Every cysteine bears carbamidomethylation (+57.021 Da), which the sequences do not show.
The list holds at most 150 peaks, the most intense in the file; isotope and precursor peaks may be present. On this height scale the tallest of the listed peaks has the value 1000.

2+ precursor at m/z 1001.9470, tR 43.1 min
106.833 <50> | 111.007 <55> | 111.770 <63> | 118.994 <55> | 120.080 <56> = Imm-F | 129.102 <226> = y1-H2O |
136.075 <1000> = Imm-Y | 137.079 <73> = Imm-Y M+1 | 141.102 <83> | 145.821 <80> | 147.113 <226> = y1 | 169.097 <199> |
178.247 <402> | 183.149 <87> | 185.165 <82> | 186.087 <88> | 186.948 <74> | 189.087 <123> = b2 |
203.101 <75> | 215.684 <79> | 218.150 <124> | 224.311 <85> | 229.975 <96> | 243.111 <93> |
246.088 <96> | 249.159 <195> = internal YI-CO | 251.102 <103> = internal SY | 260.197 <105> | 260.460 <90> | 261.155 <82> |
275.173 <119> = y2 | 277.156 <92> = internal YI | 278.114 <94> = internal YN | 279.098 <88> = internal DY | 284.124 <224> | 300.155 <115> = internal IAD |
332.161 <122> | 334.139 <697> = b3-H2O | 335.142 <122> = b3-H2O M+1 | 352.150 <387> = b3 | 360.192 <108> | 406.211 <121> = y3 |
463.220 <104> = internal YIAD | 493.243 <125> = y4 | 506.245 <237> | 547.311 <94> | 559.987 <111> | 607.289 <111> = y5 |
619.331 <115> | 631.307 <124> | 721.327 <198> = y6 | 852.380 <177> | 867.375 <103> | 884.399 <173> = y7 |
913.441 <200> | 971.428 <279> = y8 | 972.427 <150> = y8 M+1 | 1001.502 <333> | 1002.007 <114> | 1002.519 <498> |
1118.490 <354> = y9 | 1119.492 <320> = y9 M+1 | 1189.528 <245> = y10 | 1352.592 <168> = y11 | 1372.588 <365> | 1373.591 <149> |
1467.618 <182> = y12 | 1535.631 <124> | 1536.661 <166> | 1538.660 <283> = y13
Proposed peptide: TSYIADYAFSYNNSMQK
ID confidence: very high, 99%
Modified residues: none
Chemical formula: C89H127N21O30S
Calculated mass: 2001.8778 Da
Explained intensity: 54%
Cleavages seen: 15 of 16
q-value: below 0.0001
Observed mass: 2001.879 Da
Residues whose order the peaks leave open: T1-S2

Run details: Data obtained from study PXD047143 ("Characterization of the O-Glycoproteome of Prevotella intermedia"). This one is from Prevotella intermedia ATCC 25611 = DSM 20706. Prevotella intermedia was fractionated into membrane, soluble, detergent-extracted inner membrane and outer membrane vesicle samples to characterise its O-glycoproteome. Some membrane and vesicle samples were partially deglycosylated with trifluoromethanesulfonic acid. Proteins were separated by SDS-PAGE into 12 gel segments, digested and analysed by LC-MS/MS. Sample conditions: strain: ATCC 25611. Proteins were cut into peptides with trypsin. The instrument in this experiment was Orbitrap Fusion Lumos.